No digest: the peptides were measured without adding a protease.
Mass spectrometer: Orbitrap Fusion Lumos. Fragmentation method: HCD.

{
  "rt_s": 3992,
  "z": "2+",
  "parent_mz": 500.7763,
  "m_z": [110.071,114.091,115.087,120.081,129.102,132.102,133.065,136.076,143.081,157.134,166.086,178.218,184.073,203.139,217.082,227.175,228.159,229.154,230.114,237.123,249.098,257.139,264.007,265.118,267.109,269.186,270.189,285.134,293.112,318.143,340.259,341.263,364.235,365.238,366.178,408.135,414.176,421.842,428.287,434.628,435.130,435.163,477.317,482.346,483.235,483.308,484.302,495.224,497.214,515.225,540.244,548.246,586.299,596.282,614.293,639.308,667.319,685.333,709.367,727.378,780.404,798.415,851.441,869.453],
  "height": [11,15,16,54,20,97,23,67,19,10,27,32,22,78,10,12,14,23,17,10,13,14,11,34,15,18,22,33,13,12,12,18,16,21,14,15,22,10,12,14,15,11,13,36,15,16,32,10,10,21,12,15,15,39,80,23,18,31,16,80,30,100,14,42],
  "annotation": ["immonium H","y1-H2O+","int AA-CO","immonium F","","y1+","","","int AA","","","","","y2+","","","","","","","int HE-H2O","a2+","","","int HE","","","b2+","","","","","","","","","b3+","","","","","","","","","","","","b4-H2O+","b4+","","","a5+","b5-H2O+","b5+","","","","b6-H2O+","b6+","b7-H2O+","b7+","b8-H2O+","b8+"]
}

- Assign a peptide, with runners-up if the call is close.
  FHETVIAAL
Assignment confidence: firm, 99%
Other possibilities: none

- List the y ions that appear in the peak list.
  y1 and y2.

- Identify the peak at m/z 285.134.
  m/z 285.134: b2+, the first 2 residues (FH), charge 1+.

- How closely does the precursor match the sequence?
  Computed m/z 500.7767, giving -0.9 ppm error.